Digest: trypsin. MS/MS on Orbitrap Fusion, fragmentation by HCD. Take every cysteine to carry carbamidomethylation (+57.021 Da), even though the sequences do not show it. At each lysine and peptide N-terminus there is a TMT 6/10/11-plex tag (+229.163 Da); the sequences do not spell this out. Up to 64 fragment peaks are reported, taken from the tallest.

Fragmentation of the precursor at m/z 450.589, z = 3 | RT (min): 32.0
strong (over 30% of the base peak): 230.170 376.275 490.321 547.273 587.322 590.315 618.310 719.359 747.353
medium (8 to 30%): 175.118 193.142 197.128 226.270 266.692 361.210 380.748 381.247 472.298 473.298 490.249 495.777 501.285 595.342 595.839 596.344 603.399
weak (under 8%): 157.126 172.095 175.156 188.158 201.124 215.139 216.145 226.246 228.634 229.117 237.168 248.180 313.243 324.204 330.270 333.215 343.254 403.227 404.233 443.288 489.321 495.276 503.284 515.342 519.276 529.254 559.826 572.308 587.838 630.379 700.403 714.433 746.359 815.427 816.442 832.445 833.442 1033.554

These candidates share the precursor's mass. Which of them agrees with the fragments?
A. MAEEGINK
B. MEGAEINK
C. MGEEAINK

B. Totals of matched b and y ions: 6 for A, 9 for B and 7 for C.

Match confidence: high
Fragment annotation: 230.170 (intact tag), 333.215 (a1), 361.210 (b1), 376.275 (y1), 490.249 (b2), 490.321 (y2), 495.276 (y7++), 519.276 (a3), 547.273 (b3), 590.315 (a4), 603.399 (y3), 618.310 (b4), 714.433 (y4-H2O), 719.359 (a5), 747.353 (b5)